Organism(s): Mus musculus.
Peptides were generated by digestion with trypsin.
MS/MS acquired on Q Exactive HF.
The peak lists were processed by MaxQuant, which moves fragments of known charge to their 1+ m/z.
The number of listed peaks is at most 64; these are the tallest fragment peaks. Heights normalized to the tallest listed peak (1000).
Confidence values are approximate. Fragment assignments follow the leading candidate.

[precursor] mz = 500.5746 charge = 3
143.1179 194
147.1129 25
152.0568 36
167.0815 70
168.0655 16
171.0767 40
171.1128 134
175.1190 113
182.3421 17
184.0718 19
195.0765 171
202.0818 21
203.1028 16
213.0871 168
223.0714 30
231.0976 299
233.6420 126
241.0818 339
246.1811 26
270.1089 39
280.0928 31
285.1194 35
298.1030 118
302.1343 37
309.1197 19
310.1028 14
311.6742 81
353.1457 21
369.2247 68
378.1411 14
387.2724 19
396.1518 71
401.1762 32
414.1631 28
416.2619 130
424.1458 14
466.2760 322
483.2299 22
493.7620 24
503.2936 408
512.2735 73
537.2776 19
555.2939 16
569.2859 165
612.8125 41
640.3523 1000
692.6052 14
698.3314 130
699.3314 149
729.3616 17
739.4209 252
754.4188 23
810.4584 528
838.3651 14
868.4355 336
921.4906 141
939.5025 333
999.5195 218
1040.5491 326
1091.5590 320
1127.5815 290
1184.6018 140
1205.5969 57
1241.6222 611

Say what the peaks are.
143.1179	internal-AV-CO
171.1128	internal-AV
175.1190	y1
184.0718	internal-GGS-H2O
202.0818	internal-GGS
231.0976	a2
241.0818	b2-H2O
298.1030	b3-H2O
302.1343	internal-TEA
311.6742	y6-H2O++
416.2619	y4
503.2936	y5
555.2939	y11-H2O++
640.3523	y6
739.4209	y7
810.4584	y8
921.4906	y9-H2O
939.5025	y9
1040.5491	y10
1127.5815	y11
1184.6018	y12
1241.6222	y13

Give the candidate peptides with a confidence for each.
EEGGSTEAVHSGLAR
Posterior probability: 99%

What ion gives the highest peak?
The m/z 640.3523 peak is y6, meaning the last 6 residues (HSGLAR), charge 1+.

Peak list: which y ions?
y1, y4, y5, y6, y7, y8, y9, y10, y11, y12 and y13.

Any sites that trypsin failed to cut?
None were missed.

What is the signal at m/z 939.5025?
It is y9 at m/z 939.5025: the last 9 residues (EAVHSGLAR), charge 1+.